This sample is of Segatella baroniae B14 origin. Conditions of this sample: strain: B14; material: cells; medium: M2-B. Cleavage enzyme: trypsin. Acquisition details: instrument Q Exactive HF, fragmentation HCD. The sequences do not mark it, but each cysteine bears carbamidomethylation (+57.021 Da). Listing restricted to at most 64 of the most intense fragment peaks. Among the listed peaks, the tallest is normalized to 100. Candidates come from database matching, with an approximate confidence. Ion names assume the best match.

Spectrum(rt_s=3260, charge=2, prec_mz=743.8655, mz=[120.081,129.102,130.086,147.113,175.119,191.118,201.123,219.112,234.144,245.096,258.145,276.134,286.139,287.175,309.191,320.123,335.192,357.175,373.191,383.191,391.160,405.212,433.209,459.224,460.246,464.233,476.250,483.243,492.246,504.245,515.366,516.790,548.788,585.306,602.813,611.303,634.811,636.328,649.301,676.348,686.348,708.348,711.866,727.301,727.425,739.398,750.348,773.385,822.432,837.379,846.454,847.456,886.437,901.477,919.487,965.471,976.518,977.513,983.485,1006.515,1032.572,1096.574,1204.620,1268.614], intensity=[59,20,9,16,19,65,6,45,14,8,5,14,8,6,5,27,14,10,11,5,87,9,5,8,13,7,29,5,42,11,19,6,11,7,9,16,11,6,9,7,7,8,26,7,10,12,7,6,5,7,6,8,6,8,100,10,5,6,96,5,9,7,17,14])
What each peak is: 919.487 y8-CH4SO, 983.485 y8, 391.160 b4, 191.118 a2, 120.081 immonium F, 219.112 b2, 492.246 y8^2, 476.250 a5, 320.123 FGD internal, 711.866 prec-CH4SO^2, 129.102 y1-H2O, 1204.620 y11-CH4SO, 147.113 y1, 611.303 y5, 234.144 y2, 276.134 b3, 1268.614 y11, 335.192 y3, 460.246 y8-CH4SO^2, 739.398 y6, 634.811 y11^2, 504.245 b5, 548.788 y9^2, 373.191 PM[Oxidation]K internal, 965.471 y8-H2O, 649.301 PM[Oxidation]KFE internal, 405.212 KFE internal, 602.813 y11-CH4SO^2, 130.086 y1-NH3, 1032.572 y9-CH4SO, 708.348 y12^2, 286.139 GDI internal, 245.096 PM[Oxidation] internal, 750.348 PM[Oxidation]KFET internal, 676.348 y12-CH4SO^2, 1096.574 y9, 464.233 y4, 516.790 y9-CH4SO^2, 886.437 y7, 822.432 y7-CH4SO, 483.243 y8-H2O^2, 433.209 FGDI internal, 383.191 GDIP internal
Interpretation: AFGDIPM[Oxidation]KFETSK
Posterior probability: 99%
PTMs: oxidation on M7
Calculated monoisotopic mass: 1485.7174 Da
From protein: Putative RagB/SusD domain protein (PBR_0605, D8DZJ9)
Stretches of unproven order: none